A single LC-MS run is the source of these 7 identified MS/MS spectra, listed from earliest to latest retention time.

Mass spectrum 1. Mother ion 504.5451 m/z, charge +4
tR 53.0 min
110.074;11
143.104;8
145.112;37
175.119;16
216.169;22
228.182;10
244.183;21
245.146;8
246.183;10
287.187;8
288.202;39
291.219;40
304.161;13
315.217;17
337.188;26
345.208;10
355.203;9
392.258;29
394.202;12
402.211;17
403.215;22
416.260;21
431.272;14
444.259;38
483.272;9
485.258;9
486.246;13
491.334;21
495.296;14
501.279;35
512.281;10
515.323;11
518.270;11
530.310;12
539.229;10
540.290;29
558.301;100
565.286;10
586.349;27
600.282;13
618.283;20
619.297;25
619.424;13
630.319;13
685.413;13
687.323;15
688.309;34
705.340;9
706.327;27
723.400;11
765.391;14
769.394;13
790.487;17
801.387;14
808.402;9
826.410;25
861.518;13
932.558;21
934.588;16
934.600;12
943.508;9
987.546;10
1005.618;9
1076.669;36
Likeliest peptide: (+144.10)-VAEGGPNGLAAGNK(+144.10)VTK(+144.10) (99%)
Annotated peaks:
ion	m/z
y(1)	291.219
y(2)	392.258
y(3)	491.334
y(6)	934.588
y(7)	1005.618
y(8)	1076.669
y(10)(3+)	416.260
b(2)	315.217
b(3)	444.259
b(4)	501.279
b(5)	558.301
b(7)	769.394
b(8)	826.410
b(4)-H2O	483.272
b(5)-H2O	540.290
b(8)-H2O	808.402

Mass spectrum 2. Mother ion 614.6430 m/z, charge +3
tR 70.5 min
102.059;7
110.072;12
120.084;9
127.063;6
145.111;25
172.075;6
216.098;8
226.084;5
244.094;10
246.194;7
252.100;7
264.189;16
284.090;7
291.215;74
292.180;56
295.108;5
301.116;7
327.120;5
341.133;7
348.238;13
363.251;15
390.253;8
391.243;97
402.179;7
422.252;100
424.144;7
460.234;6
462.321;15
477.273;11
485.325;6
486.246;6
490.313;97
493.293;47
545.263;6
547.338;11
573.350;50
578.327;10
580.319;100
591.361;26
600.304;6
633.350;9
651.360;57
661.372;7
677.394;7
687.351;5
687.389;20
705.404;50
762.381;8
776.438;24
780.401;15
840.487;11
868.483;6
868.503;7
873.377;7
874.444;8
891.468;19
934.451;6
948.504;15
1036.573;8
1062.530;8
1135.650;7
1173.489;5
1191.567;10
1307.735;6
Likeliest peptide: (+144.10)-FVVTNADGNEASAMK(+144.10) (99%)
Annotated peaks:
ion	m/z
y(1)	291.215
y(2)	422.252
y(3)	493.293
y(4)	580.319
y(5)	651.360
y(6)	780.401
b(1)	292.180
b(2)	391.243
b(3)	490.313
b(4)	591.361
b(5)	705.404
b(6)	776.438
b(7)	891.468
b(8)	948.504
b(9)	1062.530
b(10)	1191.567
y(5)-H2O	633.350
y(6)-H2O	762.381
y(8)-NH3	934.451
b(4)-H2O	573.350
b(5)-H2O	687.389
b(7)-NH3	874.444
a(2)	363.251
a(3)	462.321
TN internal	216.098
NE-H2O internal	226.084
NE internal	244.094
NAD internal	301.116

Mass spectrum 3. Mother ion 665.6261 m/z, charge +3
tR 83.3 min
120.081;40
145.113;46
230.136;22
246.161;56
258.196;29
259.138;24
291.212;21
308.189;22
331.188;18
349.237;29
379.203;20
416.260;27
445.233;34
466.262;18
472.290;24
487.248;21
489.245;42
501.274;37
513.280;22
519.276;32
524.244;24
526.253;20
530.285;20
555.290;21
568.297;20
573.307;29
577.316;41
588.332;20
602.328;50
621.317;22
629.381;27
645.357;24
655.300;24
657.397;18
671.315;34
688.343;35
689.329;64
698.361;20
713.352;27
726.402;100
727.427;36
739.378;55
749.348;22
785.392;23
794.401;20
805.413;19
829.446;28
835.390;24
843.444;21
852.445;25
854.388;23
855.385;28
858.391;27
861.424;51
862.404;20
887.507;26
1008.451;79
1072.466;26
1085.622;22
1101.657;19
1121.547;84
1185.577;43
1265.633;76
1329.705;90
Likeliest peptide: (+144.10)-NTEM(+15.99)EQFTQAMYDAR (90%)
Annotated peaks:
ion	m/z
y(2)	246.161
y(4)	524.244
y(5)	655.300
y(7)	854.388
b(3)	489.245
y(11)-H2O(2+)	671.315
immonium F	120.081

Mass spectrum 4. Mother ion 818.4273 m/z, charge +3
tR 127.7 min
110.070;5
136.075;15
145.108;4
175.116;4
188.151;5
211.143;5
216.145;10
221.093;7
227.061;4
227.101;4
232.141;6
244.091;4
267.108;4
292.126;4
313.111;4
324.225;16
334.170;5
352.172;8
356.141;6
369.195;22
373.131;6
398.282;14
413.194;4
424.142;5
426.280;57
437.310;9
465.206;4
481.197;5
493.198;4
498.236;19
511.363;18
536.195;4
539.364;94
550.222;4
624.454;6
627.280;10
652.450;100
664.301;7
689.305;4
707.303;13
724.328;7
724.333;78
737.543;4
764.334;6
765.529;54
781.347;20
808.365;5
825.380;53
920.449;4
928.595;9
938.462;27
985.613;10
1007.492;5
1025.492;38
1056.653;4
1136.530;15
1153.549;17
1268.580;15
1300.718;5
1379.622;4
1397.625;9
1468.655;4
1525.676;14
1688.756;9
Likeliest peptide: (+144.10)-APLLLLYGAEDQSITPEEHGR (99%)
Annotated peaks:
ion	m/z
y(1)	175.116
y(2)	232.141
y(3)	369.195
y(4)	498.236
y(5)	627.280
y(6)	724.333
y(7)	825.380
y(7)(2+)	413.194
y(8)	938.462
y(9)	1025.492
y(10)	1153.549
y(11)	1268.580
y(12)	1397.625
y(13)	1468.655
y(14)	1525.676
y(15)	1688.756
b(1)	216.145
b(3)	426.280
b(4)	539.364
b(5)	652.450
b(6)	765.529
b(7)	928.595
b(8)	985.613
b(9)	1056.653
b(11)	1300.718
y(3)-NH3	352.172
y(6)-NH3	707.303
y(8)-H2O	920.449
y(9)-H2O	1007.492
y(10)-NH3	1136.530
y(12)-H2O	1379.622
a(1)	188.151
a(3)	398.282
a(5)	624.454
PL internal	211.143
PE internal	227.101
DQ internal	244.091
EH internal	267.108
YGA internal	292.126
PLL internal	324.225
PEE internal	356.141
EDQ internal	373.131
PLLL internal	437.310
PEEH internal	493.198
PEEHG internal	550.222
immonium H	110.070
immonium Y	136.075
tag ion	145.108

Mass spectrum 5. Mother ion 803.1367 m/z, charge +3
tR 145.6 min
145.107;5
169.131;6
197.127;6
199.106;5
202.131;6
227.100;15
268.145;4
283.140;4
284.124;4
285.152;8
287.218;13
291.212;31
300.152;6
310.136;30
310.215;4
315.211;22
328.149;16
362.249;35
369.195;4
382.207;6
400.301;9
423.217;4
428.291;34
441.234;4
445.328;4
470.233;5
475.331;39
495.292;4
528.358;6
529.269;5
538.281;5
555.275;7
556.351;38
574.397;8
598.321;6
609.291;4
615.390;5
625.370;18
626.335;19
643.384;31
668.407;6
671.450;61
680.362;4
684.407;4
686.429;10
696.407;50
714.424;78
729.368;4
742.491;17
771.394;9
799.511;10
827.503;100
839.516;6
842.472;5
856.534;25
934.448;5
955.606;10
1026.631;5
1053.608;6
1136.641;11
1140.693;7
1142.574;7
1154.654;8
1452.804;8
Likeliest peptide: (+144.10)-GILQSALPETINAVNAPVLAK(+144.10) (99%)
Annotated peaks:
ion	m/z
y(1)	291.212
y(2)	362.249
y(3)	475.331
y(4)	574.397
y(5)	671.450
y(6)	742.491
y(7)	856.534
y(8)	955.606
y(9)	1026.631
y(10)	1140.693
b(1)	202.131
b(2)	315.211
b(3)	428.291
b(4)	556.351
b(5)	643.384
b(6)	714.424
b(7)	827.503
b(9)	1053.608
b(10)	1154.654
b(13)	1452.804
y(7)-NH3	839.516
b(5)-H2O	625.370
b(6)-H2O	696.407
b(10)-H2O	1136.641
a(2)	287.218
a(3)	400.301
a(4)	528.358
a(5)	615.390
a(6)	686.429
a(7)	799.511
PV-CO internal	169.131
PV internal	197.127
PE-CO internal	199.106
PE internal	227.100
NAP internal	283.140
NAV internal	285.152
PET-H2O internal	310.136
PET internal	328.149
VNAP internal	382.207
PETIN internal	555.275
tag ion	145.107

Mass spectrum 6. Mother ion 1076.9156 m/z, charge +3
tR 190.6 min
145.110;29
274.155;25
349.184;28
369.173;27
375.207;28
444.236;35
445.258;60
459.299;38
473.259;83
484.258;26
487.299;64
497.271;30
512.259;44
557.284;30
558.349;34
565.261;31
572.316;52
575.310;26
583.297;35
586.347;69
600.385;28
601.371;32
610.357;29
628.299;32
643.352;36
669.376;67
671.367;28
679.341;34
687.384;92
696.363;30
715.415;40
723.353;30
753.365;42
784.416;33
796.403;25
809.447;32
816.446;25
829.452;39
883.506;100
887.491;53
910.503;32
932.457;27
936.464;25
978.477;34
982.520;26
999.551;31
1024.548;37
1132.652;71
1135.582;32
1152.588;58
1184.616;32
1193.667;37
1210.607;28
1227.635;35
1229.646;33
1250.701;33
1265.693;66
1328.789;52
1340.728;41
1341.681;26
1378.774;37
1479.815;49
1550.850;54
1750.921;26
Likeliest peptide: (+144.10)-AAWITPVPGGVGPMTVATLLQNTLIAAEHR (90%)
Annotated peaks:
ion	m/z
y(4)	512.259
y(5)	583.297
y(6)	696.363
y(7)	809.447
y(8)	910.503
y(9)	1024.548
y(10)	1152.588
y(11)	1265.693
y(12)	1378.774
y(13)	1479.815
y(14)	1550.850
b(3)	473.259
b(4)	586.347
b(5)	687.384
b(7)	883.506
b(11)	1193.667
b(12)	1250.701
y(6)-NH3	679.341
y(10)-NH3	1135.582
y(15)-H2O(2+)	816.446
b(5)-H2O	669.376
a(3)	445.258
a(4)	558.349
tag ion	145.110

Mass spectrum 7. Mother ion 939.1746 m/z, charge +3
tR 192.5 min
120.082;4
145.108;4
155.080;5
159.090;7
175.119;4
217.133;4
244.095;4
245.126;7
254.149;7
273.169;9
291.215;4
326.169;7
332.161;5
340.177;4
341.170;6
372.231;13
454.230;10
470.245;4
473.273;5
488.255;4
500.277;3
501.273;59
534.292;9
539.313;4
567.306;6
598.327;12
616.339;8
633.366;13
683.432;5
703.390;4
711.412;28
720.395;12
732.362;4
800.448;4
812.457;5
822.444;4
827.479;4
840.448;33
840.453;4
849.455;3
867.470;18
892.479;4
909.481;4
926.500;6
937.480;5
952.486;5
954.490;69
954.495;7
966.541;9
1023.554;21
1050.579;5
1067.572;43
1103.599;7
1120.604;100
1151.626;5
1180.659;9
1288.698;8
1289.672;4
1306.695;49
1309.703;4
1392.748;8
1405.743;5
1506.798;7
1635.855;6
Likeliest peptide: (+144.10)-QVEPLENLIETVWPGVFSPFITR (99%)
Annotated peaks:
ion	m/z
y(1)	175.119
y(5)	633.366
y(6)	720.395
y(7)	867.470
y(8)	966.541
y(9)	1023.554
y(10)	1120.604
y(11)	1306.695
y(12)	1405.743
y(12)(2+)	703.390
y(13)	1506.798
y(14)	1635.855
b(1)	273.169
b(2)	372.231
b(3)	501.273
b(4)	598.327
b(5)	711.412
b(6)	840.453
b(7)	954.495
b(8)	1067.572
b(9)	1180.659
b(10)	1309.703
y(5)-NH3	616.339
y(7)-H2O	849.455
y(10)-NH3	1103.599
y(11)-H2O	1288.698
y(11)-NH3	1289.672
b(6)-H2O	822.444
b(7)-NH3	937.480
b(11)-H2O	1392.748
a(3)	473.273
a(6)	812.457
a(7)	926.500
PG internal	155.080
PF-CO internal	217.133
PF internal	245.126
PGV internal	254.149
VEP internal	326.169
FSP internal	332.161
PLENL internal	567.306
immonium F	120.082
immonium W	159.090
tag ion	145.108

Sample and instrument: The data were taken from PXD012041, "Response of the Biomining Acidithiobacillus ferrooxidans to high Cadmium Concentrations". The sample was prepared from Acidithiobacillus ferrooxidans ATCC 53993. The study asks how the biomining acidophile Acidithiobacillus ferrooxidans ATCC 53993 copes with high cadmium concentrations. Cells grown without cadmium, cells adapted to 100 mM CdSO4 and cells given a 60 min shock in 75 mM CdSO4 were compared by iTRAQ 4-plex quantitative proteomics. The three labelled samples were pooled into one mix, which was injected three times as technical replicates. The sample: strain: ATCC 53993; material: cells; itraq mix: control (114), adapted to 100 mM CdSO4 (115), 60 min shock in 75 mM CdSO4 (116). The peptides result from digestion with trypsin. Acquisition instrument: TripleTOF 5600.